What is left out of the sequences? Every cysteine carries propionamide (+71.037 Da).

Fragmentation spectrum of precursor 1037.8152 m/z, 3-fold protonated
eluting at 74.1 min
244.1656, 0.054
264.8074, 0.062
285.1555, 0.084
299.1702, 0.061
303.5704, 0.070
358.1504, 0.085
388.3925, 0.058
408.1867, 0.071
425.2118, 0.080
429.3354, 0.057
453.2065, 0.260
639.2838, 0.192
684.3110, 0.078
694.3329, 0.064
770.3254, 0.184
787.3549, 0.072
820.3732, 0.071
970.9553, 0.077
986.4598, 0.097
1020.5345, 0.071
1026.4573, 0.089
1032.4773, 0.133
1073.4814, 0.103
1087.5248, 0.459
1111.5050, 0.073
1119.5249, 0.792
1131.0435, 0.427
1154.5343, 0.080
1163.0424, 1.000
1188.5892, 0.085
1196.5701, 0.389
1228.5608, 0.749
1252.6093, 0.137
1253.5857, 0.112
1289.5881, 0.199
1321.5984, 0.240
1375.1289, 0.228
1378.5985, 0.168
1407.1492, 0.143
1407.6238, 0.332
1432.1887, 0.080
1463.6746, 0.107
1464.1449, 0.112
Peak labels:
  1163.0424 y20 2+
  1119.5249 y19 2+
  1228.5608 y21 2+
  1087.5248 y19-CH4SO 2+
  1131.0435 y20-CH4SO 2+
  453.2065 b5-NH3
  1321.5984 y22 2+
  1375.1289 y24-CH4SO 2+
  639.2838 b6-NH3
  770.3254 b7-NH3
  1407.1492 y24 2+
  1252.6093 y10
  1463.6746 y25 2+
  1026.4573 y17-H2O 2+
  1188.5892 y10-CH4SO
  358.1504 internal GNW
  285.1555 internal LGN
  1154.5343 y20-NH3 2+
  684.3110 y11 2+
  970.9553 y16 2+
  787.3549 b7
  820.3732 y7
  299.1702 b3
Putative peptide: GQLGNWMSPAEFQQAVDERFPGCM(ox)LGR
ID confidence: 90%
Elemental formula: C134H203N39O41S3; Monoisotopic mass: 3110.4161 Da; Error: +2.5 ppm; Share of listed intensity explained: 70%; Cleavages seen: 10 of 26; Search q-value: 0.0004; Protein match: Phosphoenolpyruvate carboxykinase [GTP], mitochondrial (PCK2, F1MDS3); Location: 129-155; Organism: Bos taurus

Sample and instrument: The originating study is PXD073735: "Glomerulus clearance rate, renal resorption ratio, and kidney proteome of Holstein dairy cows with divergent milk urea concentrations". Species: Bos taurus. Sample conditions: strain: German Holstein; material: kidney cortex and medulla; medium: total mixed ration, 15% crude protein. enzyme=trypsin. The experiment used Q Exactive HF as its mass spectrometer.